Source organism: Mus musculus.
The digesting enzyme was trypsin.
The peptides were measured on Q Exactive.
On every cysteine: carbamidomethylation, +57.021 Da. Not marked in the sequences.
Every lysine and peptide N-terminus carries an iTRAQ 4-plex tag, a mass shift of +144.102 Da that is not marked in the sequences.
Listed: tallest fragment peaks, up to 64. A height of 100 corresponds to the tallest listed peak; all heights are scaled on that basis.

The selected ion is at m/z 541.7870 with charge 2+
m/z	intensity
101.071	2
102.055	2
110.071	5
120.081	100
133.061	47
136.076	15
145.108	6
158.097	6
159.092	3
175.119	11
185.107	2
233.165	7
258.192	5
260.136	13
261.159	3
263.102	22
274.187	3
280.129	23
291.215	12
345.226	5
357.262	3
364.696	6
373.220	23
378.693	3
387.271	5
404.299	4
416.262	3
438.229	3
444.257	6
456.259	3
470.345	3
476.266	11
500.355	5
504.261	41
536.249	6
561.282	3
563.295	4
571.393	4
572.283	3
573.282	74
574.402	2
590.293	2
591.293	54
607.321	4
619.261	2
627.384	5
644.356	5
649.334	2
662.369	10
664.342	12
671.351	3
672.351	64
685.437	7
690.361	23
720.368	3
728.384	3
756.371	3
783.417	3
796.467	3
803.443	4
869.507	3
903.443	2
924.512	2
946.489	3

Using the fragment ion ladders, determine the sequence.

The precursor at m/z 541.7870, charge 2+, has a neutral mass of 1081.559 Da.

b series read N-terminus first; origin at a proton (1.007):
b1 260.136: +259.129 = D with the terminal +144.10
b2 373.220: +113.084 = L/I
b3 504.261: +131.041 = M
b4 591.293: +87.032 = S
b5 690.361: +99.068 = V
b6 803.443: +113.082 = L/I
Last b -> MH+ - H2O (whole peptide): 261.11 = tentatively F + N, order unknown

So far the sequence reads DLMSVL[261.11], with masses in place of the unread parts. Read L as L or I.

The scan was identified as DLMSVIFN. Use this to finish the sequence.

The gap of 261.11 is FN, calculated 261.111.
The peptide's calculated mass is 1081.560 Da.

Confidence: 0.99
Fragment matches: F immonium at 120.081 | y1 at 133.061 | tag ion at 145.108 | int(IF-CO) at 233.165 | b1 at 260.136 | int(IF) at 261.159 | y2-NH3 at 263.102 | y2 at 280.129 | a2 at 345.226 | b2 at 373.220 | a3 at 476.266 | b3 at 504.261 | a4 at 563.295 | b4-H2O at 573.282 | b4 at 591.293 | a5 at 662.369 | b5-H2O at 672.351 | b5 at 690.361 | b6 at 803.443